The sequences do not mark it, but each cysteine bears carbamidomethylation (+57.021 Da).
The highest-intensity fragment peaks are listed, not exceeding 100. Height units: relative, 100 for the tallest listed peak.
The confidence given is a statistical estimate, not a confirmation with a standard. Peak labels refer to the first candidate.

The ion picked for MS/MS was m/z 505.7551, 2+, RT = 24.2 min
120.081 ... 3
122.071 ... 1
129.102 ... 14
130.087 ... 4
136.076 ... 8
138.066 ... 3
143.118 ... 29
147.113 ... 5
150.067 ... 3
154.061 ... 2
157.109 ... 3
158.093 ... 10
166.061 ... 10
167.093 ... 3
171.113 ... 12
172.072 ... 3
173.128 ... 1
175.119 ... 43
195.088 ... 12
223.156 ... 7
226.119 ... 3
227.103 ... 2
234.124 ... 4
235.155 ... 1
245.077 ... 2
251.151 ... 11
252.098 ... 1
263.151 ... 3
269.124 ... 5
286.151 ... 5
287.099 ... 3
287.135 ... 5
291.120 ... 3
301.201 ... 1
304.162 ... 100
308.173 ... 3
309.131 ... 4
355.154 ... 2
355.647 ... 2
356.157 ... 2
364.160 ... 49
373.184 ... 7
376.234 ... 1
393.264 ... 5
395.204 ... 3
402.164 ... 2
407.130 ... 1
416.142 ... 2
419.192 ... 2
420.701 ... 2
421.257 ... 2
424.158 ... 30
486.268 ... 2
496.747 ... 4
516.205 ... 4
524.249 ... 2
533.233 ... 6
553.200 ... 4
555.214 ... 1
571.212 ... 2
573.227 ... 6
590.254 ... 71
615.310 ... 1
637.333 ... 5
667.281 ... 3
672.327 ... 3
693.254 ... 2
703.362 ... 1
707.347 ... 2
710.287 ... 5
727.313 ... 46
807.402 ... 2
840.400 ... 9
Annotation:
m/z 175.12: y1 +R
m/z 304.16: y2 +E
m/z 419.19: y3 +D
m/z 533.23: y4 +N
m/z 590.25: y5 +G
m/z 727.31: y6 +H
m/z 364.16: y6++
m/z 840.40: y7 +I
m/z 420.70: y7++
m/z 171.11: b2 +GL
m/z 421.26: b4 +IH
m/z 707.35: b7 +GND
m/z 157.11: y1-H2O
m/z 158.09: y1-NH3
m/z 286.15: y2-H2O
m/z 287.14: y2-NH3
m/z 402.16: y3-NH3
m/z 516.21: y4-NH3
m/z 573.23: y5-NH3
m/z 710.29: y6-NH3
m/z 355.15: y6-H2O++
m/z 355.65: y6-NH3++
m/z 143.12: a2
m/z 393.26: a4
m/z 496.75: prec-H2O++
m/z 167.09: internal HG-CO
m/z 172.07: internal GN
m/z 195.09: internal HG
m/z 223.16: internal IH-CO
m/z 245.08: internal DE
m/z 251.15: internal IH
m/z 287.10: internal GND
m/z 308.17: internal IHG
m/z 309.13: internal HGN
m/z 416.14: internal GNDE
m/z 424.16: internal HGND
Peptide: GLIHGNDER, probability 0.99
Formula: C41H67N15O15; Mass error: +1.5 ppm; Explained intensity: 81%; Bonds covered: 7 of 8; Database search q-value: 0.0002; Protein's organism: Treponema denticola; Precursor neutral mass: 1009.496 Da; Residues the ladder does not order: G1-L2

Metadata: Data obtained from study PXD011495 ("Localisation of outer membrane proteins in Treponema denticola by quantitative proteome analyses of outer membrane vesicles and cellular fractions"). The origin of the sample is Treponema denticola ATCC 35405. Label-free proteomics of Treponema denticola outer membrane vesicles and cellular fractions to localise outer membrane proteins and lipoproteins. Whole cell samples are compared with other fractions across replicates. Recorded for this sample: strain: ATCC 35405. Proteins were proteolysed with trypsin. Instrument: Q Exactive.